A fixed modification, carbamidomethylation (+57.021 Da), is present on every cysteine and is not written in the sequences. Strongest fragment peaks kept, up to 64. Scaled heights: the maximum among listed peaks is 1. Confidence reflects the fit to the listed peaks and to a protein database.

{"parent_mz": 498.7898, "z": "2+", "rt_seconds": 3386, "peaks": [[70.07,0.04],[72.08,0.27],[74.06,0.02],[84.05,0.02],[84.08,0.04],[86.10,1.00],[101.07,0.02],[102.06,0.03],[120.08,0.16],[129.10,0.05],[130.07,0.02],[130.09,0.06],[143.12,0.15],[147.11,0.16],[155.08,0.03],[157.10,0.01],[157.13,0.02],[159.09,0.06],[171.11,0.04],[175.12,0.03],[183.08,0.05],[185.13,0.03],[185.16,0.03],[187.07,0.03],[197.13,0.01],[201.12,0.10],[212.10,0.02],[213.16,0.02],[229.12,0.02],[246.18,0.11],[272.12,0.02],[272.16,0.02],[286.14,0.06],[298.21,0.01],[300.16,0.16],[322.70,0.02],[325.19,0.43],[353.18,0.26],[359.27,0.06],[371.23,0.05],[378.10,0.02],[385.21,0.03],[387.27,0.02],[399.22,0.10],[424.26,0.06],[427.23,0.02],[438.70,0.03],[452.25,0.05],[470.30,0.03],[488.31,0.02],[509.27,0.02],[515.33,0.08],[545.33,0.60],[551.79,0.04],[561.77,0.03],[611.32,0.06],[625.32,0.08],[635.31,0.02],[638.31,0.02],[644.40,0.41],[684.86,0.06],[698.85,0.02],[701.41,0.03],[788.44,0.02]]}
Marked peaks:
| m/z | ion |
|---|---|
| 147.11 | y1 |
| 246.18 | y2 |
| 359.27 | y3 |
| 488.31 | y4 |
| 545.33 | y5 |
| 644.40 | y6 |
| 322.70 | y6^2 |
| 183.08 | b2 |
| 353.18 | b4 |
| 452.25 | b5 |
| 509.27 | b6 |
| 638.31 | b7 |
| 129.10 | y1-H2O |
| 130.09 | y1-NH3 |
| 470.30 | y4-H2O |
| 84.05 | a1 |
| 155.08 | a2 |
| 212.10 | a3 |
| 325.19 | a4 |
| 424.26 | a5 |
| 143.12 | int GL-CO |
| 157.10 | int VG |
| 171.11 | int GL |
| 185.16 | int LV-CO |
| 187.07 | int GE |
| 213.16 | int LV |
| 286.14 | int VGE |
| 300.16 | int GEL |
| 399.22 | int LVGE |
| 72.08 | imm. V |
| 84.08 | imm. K-NH3 |
| 86.10 | imm. L/I |
| 101.07 | imm. Q |
| 102.06 | imm. E |
Possible identities: {"[-17.0265]-QAGLVGELVK": "99%"}
Modified residues: cyclisation to pyroglutamate on the N-terminus
Taxon: Cupriavidus necator
Observed mass: 995.565 Da
Stretches of unproven order: Q1-A2, G3-L4

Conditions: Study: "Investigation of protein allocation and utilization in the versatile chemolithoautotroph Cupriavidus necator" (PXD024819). The sample was taken from Cupriavidus necator H16. The sample was digested using trypsin. Recorded with HCD fragmentation (instrument: Q Exactive HF).